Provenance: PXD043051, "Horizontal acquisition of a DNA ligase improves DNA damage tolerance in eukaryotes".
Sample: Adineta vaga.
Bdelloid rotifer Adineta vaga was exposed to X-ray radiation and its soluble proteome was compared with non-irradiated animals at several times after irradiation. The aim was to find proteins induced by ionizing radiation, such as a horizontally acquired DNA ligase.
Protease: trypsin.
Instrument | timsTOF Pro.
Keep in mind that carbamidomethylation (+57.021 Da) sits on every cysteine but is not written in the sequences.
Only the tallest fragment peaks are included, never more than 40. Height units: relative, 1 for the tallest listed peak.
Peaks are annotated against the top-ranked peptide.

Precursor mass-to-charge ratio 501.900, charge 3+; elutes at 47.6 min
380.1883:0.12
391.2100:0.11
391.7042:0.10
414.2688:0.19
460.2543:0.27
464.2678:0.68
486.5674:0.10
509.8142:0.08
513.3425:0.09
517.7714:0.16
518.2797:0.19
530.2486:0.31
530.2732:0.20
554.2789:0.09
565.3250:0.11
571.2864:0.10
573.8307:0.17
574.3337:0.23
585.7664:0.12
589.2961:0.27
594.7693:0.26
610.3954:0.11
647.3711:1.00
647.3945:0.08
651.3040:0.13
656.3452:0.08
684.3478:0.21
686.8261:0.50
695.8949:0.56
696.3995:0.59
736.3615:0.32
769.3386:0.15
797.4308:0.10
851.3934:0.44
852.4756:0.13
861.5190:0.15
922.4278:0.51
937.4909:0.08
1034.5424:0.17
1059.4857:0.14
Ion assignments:
  460.25 y_4
  589.30 y_5
  736.36 y_6
  851.39 y_7
  922.43 y_8
  1059.49 y_9
  530.25 y_9++
  594.77 y_10++
  651.30 y_11++
  686.83 y_12++
  571.29 y_5-H2O
  585.77 y_10-H2O++
Ranked matches:
1. MAIEHADFEGVER [almost certain, 99%]
PTMs: none
Elemental formula: C64H98N18O22S
Backbone bonds with an ion: 9 of 12
Neutral mass: 1502.678 Da
Order not fixed by the main ion series: G10-R13